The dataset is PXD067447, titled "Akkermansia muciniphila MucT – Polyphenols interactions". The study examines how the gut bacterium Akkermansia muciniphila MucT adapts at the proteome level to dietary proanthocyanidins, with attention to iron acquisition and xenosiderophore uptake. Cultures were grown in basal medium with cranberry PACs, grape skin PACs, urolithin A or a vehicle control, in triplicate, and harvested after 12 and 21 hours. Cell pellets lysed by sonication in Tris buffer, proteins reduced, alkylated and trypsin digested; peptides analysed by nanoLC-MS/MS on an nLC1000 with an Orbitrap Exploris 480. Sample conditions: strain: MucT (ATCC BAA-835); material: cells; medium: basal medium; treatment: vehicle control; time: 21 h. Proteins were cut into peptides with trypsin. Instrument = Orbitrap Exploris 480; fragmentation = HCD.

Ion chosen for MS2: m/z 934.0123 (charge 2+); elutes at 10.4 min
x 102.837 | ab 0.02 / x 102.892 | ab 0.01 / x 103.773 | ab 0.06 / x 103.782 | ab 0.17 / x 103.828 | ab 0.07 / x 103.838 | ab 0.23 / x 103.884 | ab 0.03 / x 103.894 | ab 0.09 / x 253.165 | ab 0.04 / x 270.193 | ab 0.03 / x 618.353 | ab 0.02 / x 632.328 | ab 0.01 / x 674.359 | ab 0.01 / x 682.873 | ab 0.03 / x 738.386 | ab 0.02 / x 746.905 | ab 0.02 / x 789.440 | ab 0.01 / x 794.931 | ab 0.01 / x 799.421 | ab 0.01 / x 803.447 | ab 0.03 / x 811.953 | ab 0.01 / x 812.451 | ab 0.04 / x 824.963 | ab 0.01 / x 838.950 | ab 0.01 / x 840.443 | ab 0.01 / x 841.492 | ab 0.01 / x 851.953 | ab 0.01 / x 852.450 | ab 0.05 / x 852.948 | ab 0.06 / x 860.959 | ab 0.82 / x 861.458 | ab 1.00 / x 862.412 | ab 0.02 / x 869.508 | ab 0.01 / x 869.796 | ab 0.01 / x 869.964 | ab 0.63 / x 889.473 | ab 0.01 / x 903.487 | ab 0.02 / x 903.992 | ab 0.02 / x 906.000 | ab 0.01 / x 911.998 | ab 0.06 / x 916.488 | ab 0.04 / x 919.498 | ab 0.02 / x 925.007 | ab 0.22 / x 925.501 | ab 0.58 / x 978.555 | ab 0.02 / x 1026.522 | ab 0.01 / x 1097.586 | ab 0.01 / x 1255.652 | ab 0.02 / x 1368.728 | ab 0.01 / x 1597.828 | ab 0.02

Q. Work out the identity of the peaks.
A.
  632.328 y5
  889.473 y7
  1026.522 y8
  1097.586 y9
  1255.652 y11
  1368.728 y12
  1597.828 y14
  799.421 y14(2+)
  270.193 b2
  841.492 b8
  978.555 b9
  618.353 b11(2+)
  682.873 b12(2+)
  746.905 b13(2+)
  803.447 b14(2+)
  860.959 b15(2+)
  253.165 b2-NH3
  674.359 b12-NH3(2+)
  738.386 b13-NH3(2+)
  794.931 b14-NH3(2+)
  851.953 b15-H2O(2+)
  852.450 b15-NH3(2+)
  925.007 parent-H2O(2+)
  925.501 parent-NH3(2+)
  852.948 b15-NH3(2+) isotope
  861.458 b15(2+) isotope

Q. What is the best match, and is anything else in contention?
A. IRTQISAAHTREQLDK
Est. probability: 0.99

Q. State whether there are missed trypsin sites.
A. Uncut after R2 and R11; total 2.

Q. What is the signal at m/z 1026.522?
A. What appears at m/z 1026.522 is y8, namely the last 8 residues (HTREQLDK), charge 1+.

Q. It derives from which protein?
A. 2-amino-3-ketobutyrate coenzyme A ligase (kbl, B2ULD3), residues 368 to 383.

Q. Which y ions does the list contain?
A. y5, y7, y8, y9, y11, y12 and y14.